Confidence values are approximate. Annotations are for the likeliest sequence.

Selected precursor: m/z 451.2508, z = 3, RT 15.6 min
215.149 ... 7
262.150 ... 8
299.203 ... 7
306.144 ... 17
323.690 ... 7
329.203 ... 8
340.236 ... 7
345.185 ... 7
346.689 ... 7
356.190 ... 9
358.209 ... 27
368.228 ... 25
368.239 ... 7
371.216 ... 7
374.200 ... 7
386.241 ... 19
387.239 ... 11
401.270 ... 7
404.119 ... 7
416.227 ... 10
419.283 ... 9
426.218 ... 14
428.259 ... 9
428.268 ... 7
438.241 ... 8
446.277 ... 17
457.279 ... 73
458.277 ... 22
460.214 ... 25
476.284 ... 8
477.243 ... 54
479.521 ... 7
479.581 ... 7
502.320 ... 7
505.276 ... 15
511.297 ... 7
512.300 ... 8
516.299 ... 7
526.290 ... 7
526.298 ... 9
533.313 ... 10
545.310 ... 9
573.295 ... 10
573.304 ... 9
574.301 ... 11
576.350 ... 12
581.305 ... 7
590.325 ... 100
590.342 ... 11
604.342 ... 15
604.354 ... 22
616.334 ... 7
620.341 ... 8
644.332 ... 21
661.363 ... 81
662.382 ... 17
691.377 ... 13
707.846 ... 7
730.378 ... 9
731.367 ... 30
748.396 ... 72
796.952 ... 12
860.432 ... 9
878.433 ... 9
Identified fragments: 306.144 is int(AFS), 368.228 is b4-H2O, 386.241 is b4, 428.259 is int(SAIR), 446.277 is int(KVAF), 457.279 is b5, 460.214 is y4-NH3, 477.243 is y4, 516.299 is b10++, 573.295 is y5-NH3, 576.350 is a6, 590.325 is y5, 604.342 is b6, 644.332 is y6-NH3, 661.363 is y6, 691.377 is b7, 730.378 is y7-H2O, 731.367 is y7-NH3, 748.396 is y7, 878.433 is y8-NH3
Suggested sequence: SAKVAFSAIRSTN - 99%
Formula: C58H98N18O19 | Calculated mass: 1350.7256 Da | Precursor error: +3.7 ppm | Protein match: Cerebellin-1 (Cbln1, Q9R171) | Position in protein: 59-71 | Taxon: Mus musculus | Order not fixed by the main ion series: S1-V4, S11-N13

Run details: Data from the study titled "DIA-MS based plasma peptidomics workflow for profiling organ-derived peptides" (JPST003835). The sample derives from Mus musculus. Sample details: material: cerebellum; extract: endogenous peptide extract. Digestion protocol: none (no protease). Instrument of acquisition: timsTOF HT.